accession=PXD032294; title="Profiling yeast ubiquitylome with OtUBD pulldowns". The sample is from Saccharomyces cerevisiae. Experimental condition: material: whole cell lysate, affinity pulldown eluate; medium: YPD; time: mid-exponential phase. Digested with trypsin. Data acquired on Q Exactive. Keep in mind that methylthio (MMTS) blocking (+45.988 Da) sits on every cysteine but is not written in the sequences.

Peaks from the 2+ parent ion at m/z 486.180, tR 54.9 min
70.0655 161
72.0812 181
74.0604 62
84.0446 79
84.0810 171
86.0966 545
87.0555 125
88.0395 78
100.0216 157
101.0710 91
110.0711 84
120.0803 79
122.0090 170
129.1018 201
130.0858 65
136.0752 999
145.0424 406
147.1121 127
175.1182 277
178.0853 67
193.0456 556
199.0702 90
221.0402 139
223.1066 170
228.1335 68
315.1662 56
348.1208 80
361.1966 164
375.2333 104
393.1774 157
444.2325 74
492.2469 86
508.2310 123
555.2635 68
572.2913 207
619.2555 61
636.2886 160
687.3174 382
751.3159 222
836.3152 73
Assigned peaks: y1 +R (175.12), y2 +W (361.20), y3 +M[+15.9949] (508.23), y4 +Q (636.29), y5 +D (751.32), b2 +AC (221.04), y3-CH4SO (444.23), y4-CH4SO (572.29), y5-CH4SO (687.32), y6-CH4SO (836.32), a2 (193.05), immonium Q-NH3 (84.04), immonium D (88.04), immonium Q (101.07)
Top hit: ACDQM[+15.9949]WR (prob. 99%)
Elemental formula: C38H58N12O12S3
Share of listed intensity explained: 37%
Backbone bonds with an ion: 5 of 6
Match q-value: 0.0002
From protein: Inorganic phosphate transporter PHO84 (PHO84, P25297)
Position in protein: 244-250
Order not shown by the fragments: A1-C2